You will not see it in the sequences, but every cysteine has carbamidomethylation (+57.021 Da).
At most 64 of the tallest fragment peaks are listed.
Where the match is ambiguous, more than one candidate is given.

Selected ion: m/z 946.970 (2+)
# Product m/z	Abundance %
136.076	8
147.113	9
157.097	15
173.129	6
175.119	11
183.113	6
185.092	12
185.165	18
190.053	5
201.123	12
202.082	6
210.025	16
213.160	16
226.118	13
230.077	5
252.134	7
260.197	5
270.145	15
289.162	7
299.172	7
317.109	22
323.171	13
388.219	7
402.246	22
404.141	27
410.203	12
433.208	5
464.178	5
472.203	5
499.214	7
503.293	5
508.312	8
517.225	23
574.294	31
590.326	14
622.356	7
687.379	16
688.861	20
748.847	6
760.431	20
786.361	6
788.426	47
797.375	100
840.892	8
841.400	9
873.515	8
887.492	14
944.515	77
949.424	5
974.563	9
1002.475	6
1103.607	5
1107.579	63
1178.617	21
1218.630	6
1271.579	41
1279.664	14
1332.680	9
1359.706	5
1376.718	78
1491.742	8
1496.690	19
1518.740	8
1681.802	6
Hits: {"ISSNDPTAYGVTLGDLNR": "confident"}
Molecular formula: C80H129N23O30
Matched intensity: 57%
From protein: Peptidase S1 domain-containing protein (PLOB_00016571, A0ABN8MUU0)
Peptide ends: one end was not made by the enzyme
Stretches of unproven order: I1-S2, S3-N4, G14-D15
Assignments: immonium Y = 136.076 | internal GV = 157.097 | a2+ = 173.129 | y1+ = 175.119 | b2-H2O+ = 183.113 | b2+ = 201.123 | internal SN = 202.082 | internal ND = 230.077 | b3-H2O+ = 270.145 | y2+ = 289.162 | internal SND = 317.109 | y3+ = 402.246 | internal SSND = 404.141 | internal PTAY = 433.208 | b5-H2O+ = 499.214 | b5+ = 517.225 | y5+ = 574.294 | y6+ = 687.379 | y13++ = 688.861 | b8+ = 786.361 | y7+ = 788.426 | y8+ = 887.492 | y9+ = 944.515 | b9+ = 949.424 | y10+ = 1107.579 | y11+ = 1178.617 | y12+ = 1279.664 | y13+ = 1376.718 | y14+ = 1491.742

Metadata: The biological material was derived from Porites lobata. Conditions of this sample: material: coral fragment; extract: host S9 post-mitochondrial protein fraction, tryptic digest. The proteins were cleaved with trypsin. The measurements used Q Exactive as the mass spectrometer and HCD for fragmentation.